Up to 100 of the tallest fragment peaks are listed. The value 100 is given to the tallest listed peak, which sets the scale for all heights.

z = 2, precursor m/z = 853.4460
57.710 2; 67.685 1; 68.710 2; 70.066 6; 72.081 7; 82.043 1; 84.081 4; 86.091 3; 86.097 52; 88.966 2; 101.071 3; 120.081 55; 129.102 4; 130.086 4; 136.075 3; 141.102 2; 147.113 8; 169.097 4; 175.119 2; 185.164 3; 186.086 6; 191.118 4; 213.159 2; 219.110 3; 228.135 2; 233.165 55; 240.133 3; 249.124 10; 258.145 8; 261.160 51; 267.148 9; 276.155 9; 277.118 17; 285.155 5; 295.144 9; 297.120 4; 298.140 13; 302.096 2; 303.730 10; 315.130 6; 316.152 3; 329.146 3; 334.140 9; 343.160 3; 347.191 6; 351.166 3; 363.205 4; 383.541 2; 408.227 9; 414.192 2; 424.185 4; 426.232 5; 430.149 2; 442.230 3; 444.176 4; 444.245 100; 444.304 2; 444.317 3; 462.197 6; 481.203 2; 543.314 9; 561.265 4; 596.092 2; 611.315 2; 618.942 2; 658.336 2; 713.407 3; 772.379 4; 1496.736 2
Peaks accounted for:
147.11 → y1 +K
276.16 → y2 +E
347.19 → y3 +A
444.25 → y4 +P
543.31 → y5 +V
658.34 → y6 +D
772.38 → y7 +N
261.16 → b2 +IF
408.23 → b3 +F
129.10 → y1-H2O
130.09 → y1-NH3
258.15 → y2-H2O
426.23 → y4-H2O
233.17 → a2
141.10 → internal-PA-CO
169.10 → internal-PA
185.16 → internal-VI-CO
186.09 → internal-GQ
213.16 → internal-VI
228.14 → internal-QV
249.12 → internal-FE-CO
267.15 → internal-FF-CO
277.12 → internal-FE
285.16 → internal-GQV
295.14 → internal-FF
297.12 → internal-EGQ-H2O
298.14 → internal-PAE
315.13 → internal-EGQ
329.15 → internal-NDV
334.14 → internal-FEG
343.16 → internal-IND
424.19 → internal-FFE
442.23 → internal-VIND
462.20 → internal-FEGQ
70.07 → P immonium
72.08 → V immonium
84.08 → K-NH3 immonium
86.10 → L/I immonium
101.07 → Q immonium
120.08 → F immonium
Proposed sequence: IFFEGQVINDVPAEK - almost certain, 99%
Chemical formula: C79H120N18O24
Calculated monoisotopic mass: 1704.8723 Da
Bonds covered: 9 of 14
Protein match: ABC-type quaternary amine transporter (FTRO_0050900, A0A3F3H3T1)
Position in protein: 64-78
Species: Fructobacillus tropaeoli
Precursor neutral mass: 1704.877 Da
Residues the ladder does not order: I1-F2, E4-I8

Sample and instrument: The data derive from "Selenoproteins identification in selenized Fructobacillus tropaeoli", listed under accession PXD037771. The sample was sourced from Fructobacillus tropaeoli. For digestion, trypsin was used. The mass spectrometer used was Q Exactive HF, with HCD as the fragmentation method.